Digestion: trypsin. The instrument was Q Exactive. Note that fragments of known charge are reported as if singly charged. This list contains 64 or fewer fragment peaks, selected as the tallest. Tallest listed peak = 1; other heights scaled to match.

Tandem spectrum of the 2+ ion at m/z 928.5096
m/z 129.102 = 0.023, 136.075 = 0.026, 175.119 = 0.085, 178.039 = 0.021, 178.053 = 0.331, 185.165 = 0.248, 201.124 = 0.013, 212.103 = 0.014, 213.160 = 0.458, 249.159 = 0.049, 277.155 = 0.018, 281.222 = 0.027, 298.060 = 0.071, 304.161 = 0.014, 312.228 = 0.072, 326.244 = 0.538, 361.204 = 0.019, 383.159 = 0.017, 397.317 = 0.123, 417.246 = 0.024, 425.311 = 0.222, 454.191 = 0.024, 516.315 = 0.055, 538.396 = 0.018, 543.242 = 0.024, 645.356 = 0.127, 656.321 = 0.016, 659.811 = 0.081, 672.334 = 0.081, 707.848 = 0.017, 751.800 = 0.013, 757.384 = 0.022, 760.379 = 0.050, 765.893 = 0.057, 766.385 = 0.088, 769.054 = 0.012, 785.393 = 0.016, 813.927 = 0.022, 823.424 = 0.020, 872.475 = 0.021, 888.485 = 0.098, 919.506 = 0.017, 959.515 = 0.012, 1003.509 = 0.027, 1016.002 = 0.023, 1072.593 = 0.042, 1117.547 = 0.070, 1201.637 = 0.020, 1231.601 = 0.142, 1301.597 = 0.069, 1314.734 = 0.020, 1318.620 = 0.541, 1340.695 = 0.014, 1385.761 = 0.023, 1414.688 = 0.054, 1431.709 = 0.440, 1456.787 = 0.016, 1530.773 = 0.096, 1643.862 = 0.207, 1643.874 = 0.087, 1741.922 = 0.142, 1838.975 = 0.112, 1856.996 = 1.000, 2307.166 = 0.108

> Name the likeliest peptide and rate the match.
IVLVISNNDKDEVLER (confident, 99%)

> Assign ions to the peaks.
175.12 (y1); 185.17 (a2); 201.12 (int(IS)); 213.16 (b2); 304.16 (y2); 312.23 (int(VLV)); 326.24 (b3); 397.32 (a4); 417.25 (y3); 425.31 (b4); 516.32 (y4); 538.40 (b5); 645.36 (y5); 659.81 (y11^2+); 707.85 (y12-NH3^2+); 757.38 (y13-NH3^2+); 760.38 (y6); 765.89 (y13^2+); 813.93 (y14-NH3^2+); 888.49 (y7); 919.51 (parent-H2O^2+); 1003.51 (y8); 1117.55 (y9); 1231.60 (y10); 1301.60 (y11-NH3); 1318.62 (y11); 1340.70 (b12); 1414.69 (y12-NH3); 1431.71 (y12); 1530.77 (y13); 1643.86 (y14)